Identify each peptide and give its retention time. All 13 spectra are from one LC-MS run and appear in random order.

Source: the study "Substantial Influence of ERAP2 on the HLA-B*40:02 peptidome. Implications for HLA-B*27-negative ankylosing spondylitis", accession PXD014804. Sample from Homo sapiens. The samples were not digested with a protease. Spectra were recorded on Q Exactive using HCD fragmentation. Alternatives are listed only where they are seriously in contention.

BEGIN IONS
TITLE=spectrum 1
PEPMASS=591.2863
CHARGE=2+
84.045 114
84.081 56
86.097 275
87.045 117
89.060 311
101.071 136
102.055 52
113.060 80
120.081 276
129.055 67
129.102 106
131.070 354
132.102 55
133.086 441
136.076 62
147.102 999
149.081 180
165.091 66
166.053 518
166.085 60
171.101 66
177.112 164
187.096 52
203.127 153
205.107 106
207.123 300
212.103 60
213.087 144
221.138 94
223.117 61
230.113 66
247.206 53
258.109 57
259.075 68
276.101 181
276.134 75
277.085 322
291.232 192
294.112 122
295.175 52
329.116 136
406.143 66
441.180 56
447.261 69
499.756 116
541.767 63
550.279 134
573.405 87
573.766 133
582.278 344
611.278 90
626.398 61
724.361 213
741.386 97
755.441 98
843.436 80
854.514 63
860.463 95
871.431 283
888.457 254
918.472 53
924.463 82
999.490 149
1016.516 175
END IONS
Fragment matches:
166.053,y1 +M(ox)
294.112,y2 +Q
441.180,y3 +F
924.463,y7
258.109,b2 +QE
741.386,b6
888.457,b7 +F
1016.516,b8 +Q
276.101,y2-H2O
277.085,y2-NH3
611.278,b5-NH3
724.361,b6-NH3
871.431,b7-NH3
999.490,b8-NH3
499.756,b8-H2O++
101.071,a1
230.113,a2
860.463,a7
582.278,precursor-H2O++
84.045,imm(E-H2O)
86.097,imm(L/I)
102.055,imm(E)
120.081,imm(F)
Proposed sequence: QEVRDLFQM(ox), probability 0.99
Elution time: 63.4 minutes

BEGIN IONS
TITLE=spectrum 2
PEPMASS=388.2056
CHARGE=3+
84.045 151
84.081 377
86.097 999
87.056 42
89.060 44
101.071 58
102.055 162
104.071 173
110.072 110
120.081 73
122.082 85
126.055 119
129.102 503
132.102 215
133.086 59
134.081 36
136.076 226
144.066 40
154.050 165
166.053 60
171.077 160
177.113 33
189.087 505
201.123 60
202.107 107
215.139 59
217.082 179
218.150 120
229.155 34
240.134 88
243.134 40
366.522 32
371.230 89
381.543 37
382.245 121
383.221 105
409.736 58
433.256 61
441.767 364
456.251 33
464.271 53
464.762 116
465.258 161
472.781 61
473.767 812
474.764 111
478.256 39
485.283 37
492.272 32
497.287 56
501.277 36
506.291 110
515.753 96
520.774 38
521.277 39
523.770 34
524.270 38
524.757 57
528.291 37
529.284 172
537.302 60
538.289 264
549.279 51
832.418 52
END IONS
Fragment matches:
166.053,y1 +M(ox)
549.279,y4 +NRI
409.736,y6++ +RI
473.767,y7++ +Q
538.289,y8++ +E
217.082,b2 +SE
215.139,y2-CH4SO
485.283,y4-CH4SO
441.767,y7-CH4SO++
465.258,y7-NH3++
506.291,y8-CH4SO++
529.284,y8-H2O++
189.087,a2
84.045,imm(E-H2O)
86.097,imm(L/I)
87.056,imm(N)
101.071,imm(Q)
102.055,imm(E)
Proposed sequence: SEQRINRIM(ox), probability 0.99
Elution time: 26.2 minutes

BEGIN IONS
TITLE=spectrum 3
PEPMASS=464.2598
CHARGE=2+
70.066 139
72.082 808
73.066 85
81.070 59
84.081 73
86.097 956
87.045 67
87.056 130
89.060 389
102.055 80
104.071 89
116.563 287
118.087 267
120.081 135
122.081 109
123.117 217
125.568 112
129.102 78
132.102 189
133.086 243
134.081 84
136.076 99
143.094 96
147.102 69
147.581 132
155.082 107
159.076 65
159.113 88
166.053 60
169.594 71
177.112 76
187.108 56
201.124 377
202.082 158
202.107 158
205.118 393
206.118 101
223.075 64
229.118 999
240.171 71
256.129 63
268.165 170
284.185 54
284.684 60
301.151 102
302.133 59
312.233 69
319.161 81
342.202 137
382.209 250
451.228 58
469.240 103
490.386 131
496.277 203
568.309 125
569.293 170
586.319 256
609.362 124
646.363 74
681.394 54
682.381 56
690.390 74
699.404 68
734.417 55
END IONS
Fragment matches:
118.087,y1 +V
205.118,y2 +S
319.161,y3 +N
586.319,y6 +PGI
699.404,y7 +L
229.118,b2 +VE
342.202,b3 +L
496.277,b5 +PG
609.362,b6 +I
187.108,y2-H2O
301.151,y3-H2O
302.133,y3-NH3
568.309,y6-H2O
569.293,y6-NH3
681.394,y7-H2O
682.381,y7-NH3
201.124,a2
155.082,internal-PG
202.082,internal-NS
268.165,internal-LPG
382.209,internal-PGIN
469.240,internal-PGINS
70.066,imm(P)
72.082,imm(V)
86.097,imm(L/I)
87.056,imm(N)
102.055,imm(E)
Proposed sequence: VELPGINSV, probability 0.99
Elution time: 81.1 minutes

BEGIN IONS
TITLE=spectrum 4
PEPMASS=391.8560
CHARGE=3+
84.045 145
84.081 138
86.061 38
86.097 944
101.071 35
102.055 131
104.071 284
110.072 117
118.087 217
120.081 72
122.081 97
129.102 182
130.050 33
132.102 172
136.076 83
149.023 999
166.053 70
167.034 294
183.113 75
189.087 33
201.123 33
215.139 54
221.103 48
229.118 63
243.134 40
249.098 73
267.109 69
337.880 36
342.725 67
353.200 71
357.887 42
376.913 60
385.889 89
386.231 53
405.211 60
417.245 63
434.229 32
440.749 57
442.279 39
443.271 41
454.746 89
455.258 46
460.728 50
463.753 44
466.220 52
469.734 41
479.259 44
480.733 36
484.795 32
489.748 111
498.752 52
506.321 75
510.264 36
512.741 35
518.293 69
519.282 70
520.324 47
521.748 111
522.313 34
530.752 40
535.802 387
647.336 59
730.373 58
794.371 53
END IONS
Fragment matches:
132.102,y1 +L
417.245,y3 +ER
518.293,y4 +T
647.336,y5 +E
794.371,y6 +M(ox)
466.220,y7++ +H
243.134,b2 +LE
730.373,y6-CH4SO
215.139,a2
84.045,imm(E-H2O)
86.097,imm(L/I)
102.055,imm(E)
110.072,imm(H)
Proposed sequence: LEHM(ox)ETERL, probability 0.99
Elution time: 31.7 minutes

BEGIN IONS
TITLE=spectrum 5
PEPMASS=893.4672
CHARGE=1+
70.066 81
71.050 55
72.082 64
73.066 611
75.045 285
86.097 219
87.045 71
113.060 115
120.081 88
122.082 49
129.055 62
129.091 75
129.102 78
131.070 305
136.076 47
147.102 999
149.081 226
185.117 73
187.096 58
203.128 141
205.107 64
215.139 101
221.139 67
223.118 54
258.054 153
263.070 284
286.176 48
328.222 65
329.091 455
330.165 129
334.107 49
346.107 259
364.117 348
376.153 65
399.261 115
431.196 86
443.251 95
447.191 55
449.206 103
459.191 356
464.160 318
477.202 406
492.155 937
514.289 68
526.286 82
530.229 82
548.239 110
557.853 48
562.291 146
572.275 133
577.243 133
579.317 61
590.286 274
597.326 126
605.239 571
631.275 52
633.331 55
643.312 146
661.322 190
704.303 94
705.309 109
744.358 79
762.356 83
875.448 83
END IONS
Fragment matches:
263.070,b2 +M(ox)D
364.117,b3 +T
477.202,b4 +L
590.286,b5 +L
661.322,b6 +A
215.139,y2-H2O
286.176,y3-H2O
399.261,y4-H2O
459.191,b4-H2O
526.286,b5-CH4SO
572.275,b5-H2O
597.326,b6-CH4SO
643.312,b6-H2O
744.358,b7-H2O
449.206,a4
562.291,a5
633.331,a6
875.448,precursor-H2O
328.222,internal-TLL
330.165,internal-DTL
443.251,internal-DTLL
86.097,imm(L/I)
Proposed sequence: M(ox)DTLLATL, probability 0.99
Elution time: 87.2 minutes

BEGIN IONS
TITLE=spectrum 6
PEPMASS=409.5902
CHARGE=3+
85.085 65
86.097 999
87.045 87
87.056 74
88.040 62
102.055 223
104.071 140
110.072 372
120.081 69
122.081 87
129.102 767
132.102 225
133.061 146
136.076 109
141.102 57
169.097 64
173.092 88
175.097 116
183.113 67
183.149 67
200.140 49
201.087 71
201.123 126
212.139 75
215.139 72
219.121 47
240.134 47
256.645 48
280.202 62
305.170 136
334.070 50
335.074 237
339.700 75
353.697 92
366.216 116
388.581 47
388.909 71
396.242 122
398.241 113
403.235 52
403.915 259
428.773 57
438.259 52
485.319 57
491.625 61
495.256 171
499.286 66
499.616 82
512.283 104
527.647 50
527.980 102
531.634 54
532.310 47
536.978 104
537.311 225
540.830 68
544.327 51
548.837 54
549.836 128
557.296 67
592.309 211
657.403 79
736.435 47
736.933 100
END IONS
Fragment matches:
132.102,y1 +L
544.327,y4 +RQQ
657.403,y5 +L
428.773,y7++ +AK
485.319,y8++ +I
549.836,y9++ +E
540.830,y9-H2O++
240.134,b2-H2O
403.915,precursor-NH3+++
86.097,imm(L/I)
102.055,imm(E)
Proposed sequence: KEIAKLRQQL, probability 0.85; KELKALAQRGI, probability 0.10
More than one sequence is compatible with the scan.
Elution time: 37.4 minutes

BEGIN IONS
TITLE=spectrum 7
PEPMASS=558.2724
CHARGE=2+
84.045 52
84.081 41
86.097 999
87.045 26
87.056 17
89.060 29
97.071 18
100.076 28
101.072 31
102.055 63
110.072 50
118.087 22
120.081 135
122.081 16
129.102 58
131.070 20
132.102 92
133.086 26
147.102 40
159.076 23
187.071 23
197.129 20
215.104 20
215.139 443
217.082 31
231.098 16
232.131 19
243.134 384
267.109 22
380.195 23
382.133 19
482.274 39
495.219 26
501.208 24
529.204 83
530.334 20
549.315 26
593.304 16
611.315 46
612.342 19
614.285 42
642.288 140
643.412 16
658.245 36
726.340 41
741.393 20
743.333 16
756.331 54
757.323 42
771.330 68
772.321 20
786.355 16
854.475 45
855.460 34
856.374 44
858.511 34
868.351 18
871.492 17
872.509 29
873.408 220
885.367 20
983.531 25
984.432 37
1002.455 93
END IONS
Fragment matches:
118.087,y1 +V
232.131,y2 +N
482.274,y4 +HI
611.315,y5 +E
726.340,y6 +D
873.408,y7 +F
1002.455,y8 +E
243.134,b2 +IE
771.330,b6
100.076,y1-H2O
215.104,y2-NH3
593.304,y5-H2O
856.374,y7-NH3
984.432,y8-H2O
215.139,a2
743.333,a6
267.109,internal-EH
380.195,internal-EHI
382.133,internal-DEH
495.219,internal-DEHI
529.204,internal-FDEH
84.045,imm(E-H2O)
86.097,imm(L/I)
87.056,imm(N)
102.055,imm(E)
110.072,imm(H)
120.081,imm(F)
Proposed sequence: IEFDEHINV, probability 0.99
Elution time: 74.4 minutes

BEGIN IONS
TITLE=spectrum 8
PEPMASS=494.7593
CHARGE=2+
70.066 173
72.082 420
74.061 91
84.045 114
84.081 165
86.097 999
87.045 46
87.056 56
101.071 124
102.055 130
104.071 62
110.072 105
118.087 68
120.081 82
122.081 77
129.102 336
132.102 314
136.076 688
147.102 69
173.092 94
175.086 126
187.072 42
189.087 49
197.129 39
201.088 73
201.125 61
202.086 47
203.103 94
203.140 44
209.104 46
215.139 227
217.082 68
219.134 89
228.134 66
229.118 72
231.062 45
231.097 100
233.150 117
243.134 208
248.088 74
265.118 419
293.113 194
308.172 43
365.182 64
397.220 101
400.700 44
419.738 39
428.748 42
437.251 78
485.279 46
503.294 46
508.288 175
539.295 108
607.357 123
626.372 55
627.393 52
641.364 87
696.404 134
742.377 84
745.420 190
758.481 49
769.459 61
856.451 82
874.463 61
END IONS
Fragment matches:
397.220,y4
696.404,y7 +SLV
293.113,b2 +YE
365.182,b6++
400.700,b7++ +A
265.118,a2
308.172,internal-VHA
437.251,internal-SLVH
72.082,imm(V)
84.045,imm(E-H2O)
86.097,imm(L/I)
102.055,imm(E)
110.072,imm(H)
136.076,imm(Y)
Proposed sequence: YESLVHAVA, probability 0.95
Elution time: 55.7 minutes

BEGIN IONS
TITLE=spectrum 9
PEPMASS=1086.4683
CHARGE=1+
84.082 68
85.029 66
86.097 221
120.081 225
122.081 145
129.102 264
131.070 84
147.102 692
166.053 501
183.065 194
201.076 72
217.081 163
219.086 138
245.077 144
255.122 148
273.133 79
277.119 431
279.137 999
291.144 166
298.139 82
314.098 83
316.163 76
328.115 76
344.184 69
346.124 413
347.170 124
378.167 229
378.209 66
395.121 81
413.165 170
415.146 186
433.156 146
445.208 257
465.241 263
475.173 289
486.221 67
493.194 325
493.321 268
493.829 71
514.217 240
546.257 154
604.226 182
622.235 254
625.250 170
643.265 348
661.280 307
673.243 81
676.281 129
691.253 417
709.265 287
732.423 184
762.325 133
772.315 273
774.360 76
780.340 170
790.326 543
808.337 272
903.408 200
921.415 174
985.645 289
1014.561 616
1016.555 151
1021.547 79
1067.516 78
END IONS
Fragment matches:
166.053,y1 +M(ox)
279.137,y2 +L
378.209,y3 +V
465.241,y4 +S
277.119,b2 +FE
378.167,b3 +T
493.194,b4 +D
622.235,b5 +E
709.265,b6 +S
808.337,b7 +V
921.415,b8 +L
604.226,b5-H2O
691.253,b6-H2O
790.326,b7-H2O
903.408,b8-H2O
780.340,a7
217.081,internal-TD
245.077,internal-DE
328.115,internal-ETD-H2O
346.124,internal-ETD
433.156,internal-TDES
86.097,imm(L/I)
120.081,imm(F)
Proposed sequence: FETDESVLM(ox), probability 0.99
Elution time: 61.8 minutes

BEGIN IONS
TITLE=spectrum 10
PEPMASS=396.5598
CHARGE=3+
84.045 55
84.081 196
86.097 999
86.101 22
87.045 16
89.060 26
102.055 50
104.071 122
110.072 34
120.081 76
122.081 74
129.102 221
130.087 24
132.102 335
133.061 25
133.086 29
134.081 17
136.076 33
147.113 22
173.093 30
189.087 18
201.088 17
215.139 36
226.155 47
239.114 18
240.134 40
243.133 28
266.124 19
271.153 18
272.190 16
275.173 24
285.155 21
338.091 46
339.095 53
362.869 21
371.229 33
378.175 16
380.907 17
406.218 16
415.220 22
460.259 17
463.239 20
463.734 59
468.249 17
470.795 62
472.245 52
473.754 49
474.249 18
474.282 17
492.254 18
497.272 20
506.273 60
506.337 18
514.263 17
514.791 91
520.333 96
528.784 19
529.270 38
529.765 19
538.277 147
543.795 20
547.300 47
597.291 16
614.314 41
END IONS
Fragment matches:
132.102,y1 +L
371.229,b3 +KEI
614.314,b5 +NE
415.220,b7++ +KS
472.245,b8++ +N
528.784,b9++ +I
240.134,b2-H2O
468.249,b4-NH3
597.291,b5-NH3
406.218,b7-H2O++
463.239,b8-H2O++
463.734,b8-NH3++
215.139,internal-EI-CO
243.133,internal-EI
84.045,imm(E-H2O)
84.081,imm(K-NH3)
86.097,imm(L/I)
102.055,imm(E)
Proposed sequence: KEINEKSNIL, probability 0.99
Elution time: 39.4 minutes

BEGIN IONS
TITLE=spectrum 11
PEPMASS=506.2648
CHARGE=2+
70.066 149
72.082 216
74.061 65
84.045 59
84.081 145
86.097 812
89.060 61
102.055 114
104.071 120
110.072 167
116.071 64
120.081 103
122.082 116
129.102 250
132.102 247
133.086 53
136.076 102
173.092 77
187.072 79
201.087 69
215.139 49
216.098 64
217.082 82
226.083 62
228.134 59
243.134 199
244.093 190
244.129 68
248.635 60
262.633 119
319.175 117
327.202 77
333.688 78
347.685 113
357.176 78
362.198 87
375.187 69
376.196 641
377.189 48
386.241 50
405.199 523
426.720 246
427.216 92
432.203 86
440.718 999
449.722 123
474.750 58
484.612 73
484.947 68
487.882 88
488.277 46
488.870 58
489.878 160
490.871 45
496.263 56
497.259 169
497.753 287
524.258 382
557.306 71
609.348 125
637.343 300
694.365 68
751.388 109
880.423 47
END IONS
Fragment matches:
132.102,y1 +L
375.187,y3 +NE
488.277,y4 +L
524.258,b4
262.633,b4++
637.343,b5 +L
319.175,b5++
751.388,b6 +N
376.196,b6++
880.423,b7 +E
440.718,b7++
243.134,y2-H2O
357.176,y3-H2O
432.203,b7-NH3++
496.263,a4
609.348,a5
497.259,precursor-H2O++
497.753,precursor-NH3++
216.098,internal-NE-CO
226.083,internal-NE-H2O
228.134,internal-LN
244.093,internal-NE
74.061,imm(T)
84.045,imm(E-H2O)
86.097,imm(L/I)
102.055,imm(E)
110.072,imm(H)
Proposed sequence: RETHLNEL, probability 0.95
Elution time: 35.8 minutes

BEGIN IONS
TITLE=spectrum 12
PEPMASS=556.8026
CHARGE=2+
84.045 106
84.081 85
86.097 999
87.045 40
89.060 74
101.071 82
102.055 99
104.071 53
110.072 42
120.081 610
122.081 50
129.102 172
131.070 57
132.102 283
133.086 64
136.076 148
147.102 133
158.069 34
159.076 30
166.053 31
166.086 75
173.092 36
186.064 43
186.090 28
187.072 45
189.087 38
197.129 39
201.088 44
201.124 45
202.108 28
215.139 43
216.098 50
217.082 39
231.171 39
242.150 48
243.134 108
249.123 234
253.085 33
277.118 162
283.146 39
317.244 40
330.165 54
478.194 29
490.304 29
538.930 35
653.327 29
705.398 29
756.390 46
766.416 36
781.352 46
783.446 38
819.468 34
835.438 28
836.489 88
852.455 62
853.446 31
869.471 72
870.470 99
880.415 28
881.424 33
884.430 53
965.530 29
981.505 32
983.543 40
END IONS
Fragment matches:
132.102,y1 +I
836.489,y7
965.530,y8 +E
277.118,b2 +FE
653.327,b5 +TKF
766.416,b6 +L
853.446,b7 +S
981.505,b8 +Q
242.150,y2-H2O
243.134,y2-NH3
330.165,y3-NH3
819.468,y7-NH3
835.438,b7-H2O
249.123,a2
201.124,internal-LS
216.098,internal-SQ
490.304,internal-TKFL
84.045,imm(E-H2O)
84.081,imm(K-NH3)
86.097,imm(L/I)
101.071,imm(Q)
102.055,imm(E)
120.081,imm(F)
Proposed sequence: FETKFLSQI, probability 0.99
Elution time: 83.1 minutes

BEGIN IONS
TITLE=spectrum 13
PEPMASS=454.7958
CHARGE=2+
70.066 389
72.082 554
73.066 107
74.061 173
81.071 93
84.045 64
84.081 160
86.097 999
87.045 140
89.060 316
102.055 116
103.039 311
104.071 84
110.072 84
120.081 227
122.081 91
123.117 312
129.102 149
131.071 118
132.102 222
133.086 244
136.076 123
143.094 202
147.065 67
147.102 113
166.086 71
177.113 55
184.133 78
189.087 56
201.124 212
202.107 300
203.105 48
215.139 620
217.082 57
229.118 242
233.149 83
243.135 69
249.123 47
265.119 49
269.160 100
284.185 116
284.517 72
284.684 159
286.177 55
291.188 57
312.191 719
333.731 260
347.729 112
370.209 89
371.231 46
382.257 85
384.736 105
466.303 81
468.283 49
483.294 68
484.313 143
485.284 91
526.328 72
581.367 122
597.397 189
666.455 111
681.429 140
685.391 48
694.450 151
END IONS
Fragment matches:
215.139,y2 +PV
312.191,y3 +P
666.455,y6 +KLL
333.731,y6++
243.135,b2 +LE
371.231,b3 +K
484.313,b4 +L
597.397,b5 +L
694.450,b6 +P
347.729,b6++
466.303,b4-H2O
70.066,imm(P)
72.082,imm(V)
84.045,imm(E-H2O)
84.081,imm(K-NH3)
86.097,imm(L/I)
102.055,imm(E)
Proposed sequence: LEKLLPPV, probability 0.95
Elution time: 69.8 minutes